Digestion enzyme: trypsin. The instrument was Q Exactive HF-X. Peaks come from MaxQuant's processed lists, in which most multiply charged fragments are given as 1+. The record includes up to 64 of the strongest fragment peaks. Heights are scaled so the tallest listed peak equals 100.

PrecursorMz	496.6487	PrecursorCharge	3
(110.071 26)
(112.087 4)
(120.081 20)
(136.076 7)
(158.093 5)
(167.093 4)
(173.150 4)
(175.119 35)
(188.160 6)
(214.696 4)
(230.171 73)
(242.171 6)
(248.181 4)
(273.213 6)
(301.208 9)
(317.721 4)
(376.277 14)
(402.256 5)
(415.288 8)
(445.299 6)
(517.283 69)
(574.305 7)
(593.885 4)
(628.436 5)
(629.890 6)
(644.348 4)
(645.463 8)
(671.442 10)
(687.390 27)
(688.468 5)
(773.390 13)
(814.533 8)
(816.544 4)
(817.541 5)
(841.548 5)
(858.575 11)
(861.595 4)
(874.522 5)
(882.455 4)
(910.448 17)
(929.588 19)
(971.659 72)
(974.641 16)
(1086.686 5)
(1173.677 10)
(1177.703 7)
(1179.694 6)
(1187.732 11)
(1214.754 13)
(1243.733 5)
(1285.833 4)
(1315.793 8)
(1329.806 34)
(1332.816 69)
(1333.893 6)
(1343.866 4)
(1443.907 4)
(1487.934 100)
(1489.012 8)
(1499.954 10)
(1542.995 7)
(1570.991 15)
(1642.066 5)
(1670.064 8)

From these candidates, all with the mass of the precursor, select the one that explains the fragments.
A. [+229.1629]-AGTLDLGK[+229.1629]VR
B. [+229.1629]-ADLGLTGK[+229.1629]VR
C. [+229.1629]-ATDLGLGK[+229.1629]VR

C.

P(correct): 99%
Peak identities: imm. R-NH3 at 112.087 | y1-NH3+ at 158.093 | y1+ at 175.119 | intact tag at 230.171 | a1+ at 273.213 | b1+ at 301.208 | b2+ at 402.256 | b3+ at 517.283 | y4-NH3+ at 671.442 | b5+ at 687.390 | y4+ at 688.468 | y6-NH3+ at 841.548 | y6+ at 858.575 | y7+ at 971.659 | y8+ at 1086.686 | y9+ at 1187.732 | b8+ at 1214.754 | p+ at 1487.934